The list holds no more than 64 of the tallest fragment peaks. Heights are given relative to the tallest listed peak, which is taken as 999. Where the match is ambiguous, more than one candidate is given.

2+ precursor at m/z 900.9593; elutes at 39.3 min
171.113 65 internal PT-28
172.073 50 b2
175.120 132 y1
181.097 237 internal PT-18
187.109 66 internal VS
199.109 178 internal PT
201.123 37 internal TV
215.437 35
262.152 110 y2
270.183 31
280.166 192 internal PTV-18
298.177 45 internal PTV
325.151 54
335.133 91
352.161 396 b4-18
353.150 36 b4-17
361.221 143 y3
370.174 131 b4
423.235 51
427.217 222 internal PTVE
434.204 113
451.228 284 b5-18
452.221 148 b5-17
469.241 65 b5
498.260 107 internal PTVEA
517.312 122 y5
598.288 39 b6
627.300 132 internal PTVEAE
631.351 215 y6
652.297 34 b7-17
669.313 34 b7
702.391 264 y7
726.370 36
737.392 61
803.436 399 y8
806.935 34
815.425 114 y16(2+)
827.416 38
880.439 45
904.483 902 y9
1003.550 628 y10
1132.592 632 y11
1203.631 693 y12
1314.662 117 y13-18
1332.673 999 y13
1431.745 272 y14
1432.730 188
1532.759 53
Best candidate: GNPTVEAEVTTANGVVSR
Estimated probability: 0.99
Other candidates: n/a
Molecular formula: C74H125N23O29
Theoretical neutral mass: 1799.9014 Da
Bond coverage: 14 of 17
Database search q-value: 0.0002
Neutral mass: 1799.904 Da
Stretches of unproven order: G1-N2, P3-T4, G14-V15

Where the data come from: Proteins were subjected to digestion with trypsin. The measurements were made on Q Exactive HF.